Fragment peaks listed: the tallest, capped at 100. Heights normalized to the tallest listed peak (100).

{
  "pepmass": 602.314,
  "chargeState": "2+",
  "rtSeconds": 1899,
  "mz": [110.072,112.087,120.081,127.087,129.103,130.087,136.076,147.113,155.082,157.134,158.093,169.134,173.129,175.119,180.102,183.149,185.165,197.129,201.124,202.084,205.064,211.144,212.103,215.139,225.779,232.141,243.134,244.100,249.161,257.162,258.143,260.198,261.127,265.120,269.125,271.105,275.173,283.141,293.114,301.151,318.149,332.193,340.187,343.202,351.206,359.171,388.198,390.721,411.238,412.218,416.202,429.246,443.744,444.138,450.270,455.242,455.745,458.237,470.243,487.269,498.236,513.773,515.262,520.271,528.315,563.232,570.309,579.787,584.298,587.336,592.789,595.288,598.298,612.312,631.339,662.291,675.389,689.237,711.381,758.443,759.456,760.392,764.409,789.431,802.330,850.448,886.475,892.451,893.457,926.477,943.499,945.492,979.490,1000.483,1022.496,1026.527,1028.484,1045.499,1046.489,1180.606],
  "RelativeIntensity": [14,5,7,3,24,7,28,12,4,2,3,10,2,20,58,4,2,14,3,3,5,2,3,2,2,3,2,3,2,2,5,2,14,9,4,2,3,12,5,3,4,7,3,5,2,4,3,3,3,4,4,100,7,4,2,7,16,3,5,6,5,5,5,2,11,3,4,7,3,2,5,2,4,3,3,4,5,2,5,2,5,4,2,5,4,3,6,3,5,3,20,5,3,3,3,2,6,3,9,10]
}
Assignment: IM[+15.9949]GPNFVPGQK (0.99)
PTMs: oxidation on M2; Explained intensity: 43%; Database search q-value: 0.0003; Order not shown by the fragments: I1-M2
What each peak is: y4 429.246; y1-H2O 129.103; y9 943.499; b2-CH4SO 197.129; b2 261.127; y1 147.113; int(PGQ) 283.141; y5 528.315; y1-NH3 130.087; immonium F 120.081; y8(2+) 443.744; y3 332.193; y8 886.475; y6 675.389; y2-NH3 258.143; y7 789.431; b7-CH4SO 711.381; y4-NH3 412.218; b3 318.149; int(PNF) 359.171; int(GPN) 269.125; y2 275.173; y4-H2O 411.238; b6-CH4SO 612.312; int(PNFV) 458.237; y9-NH3 926.477; y2-H2O 257.162; b4-CH4SO 351.206

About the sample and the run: Taxon: Triticum aestivum. GFP-tagged wheat proteins TaRACK1B, TaSGT1 and TaHSP90 were transiently expressed in wheat protoplasts and immunoprecipitated to identify their co-purifying interacting proteins by LC-MS/MS. Each run holds the pull-down of one bait protein. The sample was digested using trypsin. MS2 fragmentation method: HCD.